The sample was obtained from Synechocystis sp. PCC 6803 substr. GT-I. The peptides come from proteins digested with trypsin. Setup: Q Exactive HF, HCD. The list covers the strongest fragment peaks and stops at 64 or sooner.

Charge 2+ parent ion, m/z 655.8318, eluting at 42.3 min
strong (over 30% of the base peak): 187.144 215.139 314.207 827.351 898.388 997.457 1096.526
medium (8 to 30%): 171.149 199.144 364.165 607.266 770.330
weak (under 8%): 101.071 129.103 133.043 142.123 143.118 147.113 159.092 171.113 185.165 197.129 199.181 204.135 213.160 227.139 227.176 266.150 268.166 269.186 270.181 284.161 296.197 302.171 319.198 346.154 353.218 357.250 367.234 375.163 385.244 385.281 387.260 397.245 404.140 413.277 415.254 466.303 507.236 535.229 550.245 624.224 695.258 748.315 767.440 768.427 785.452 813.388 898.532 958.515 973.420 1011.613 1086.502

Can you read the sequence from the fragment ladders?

Precursor m/z 655.8318, charge 2+, neutral mass 1309.649 Da.

y series, read from the C-terminus, beginning at water plus a proton (19.018):
y1 147.113: +128.095 = K
y2 204.135: +57.022 = G
y3 364.165: +160.030 = C(+57.02)
y4 550.245: +186.080 = W
y5 607.266: +57.021 = G
y6 770.330: +163.064 = Y
y7 827.351: +57.021 = G
y8 898.388: +71.037 = A
y9 997.457: +99.069 = V
y10 1096.526: +99.069 = V
Remainder from the last y ion to MH+: 214.13 = a gap (could be L/I + T, in either order)

b ladder from the N-terminus, baseline proton = 1.007:
b2 215.139: +214.132 = a gap (could be L/I + T, in either order)
b3 314.207: +99.068 = V
b4 413.277: +99.070 = V

Combined: {214.132}VVAGYGWC[Carbamidomethyl]GK. These steps give only the mass of each gap.

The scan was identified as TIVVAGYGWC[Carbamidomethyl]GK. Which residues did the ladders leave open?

214.132: TI, 214.132 by calculation
Its calculated mass is 1309.649 Da, and the precursor gives 1309.649.

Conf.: secure, 99%
Identified fragments: 129.103 y1-H2O+; 133.043 imm. C(cam); 143.118 VA-CO internal; 147.113 y1+; 159.092 imm. W; 171.113 VA internal; 171.149 VV-CO internal; 185.165 IV-CO internal; 187.144 a2+; 197.129 b2-H2O+; 199.144 VV internal; 204.135 y2+; 213.160 IV internal; 215.139 b2+; 270.181 VVA internal; 296.197 b3-H2O+; 314.207 b3+; 346.154 y3-H2O+; 364.165 y3+; 385.281 a4+; 404.140 GWC[Carbamidomethyl] internal; 413.277 b4+; 466.303 b5-H2O+; 550.245 y4+; 607.266 y5+; 770.330 y6+; 827.351 y7+; 898.388 y8+; 997.457 y9+; 1096.526 y10+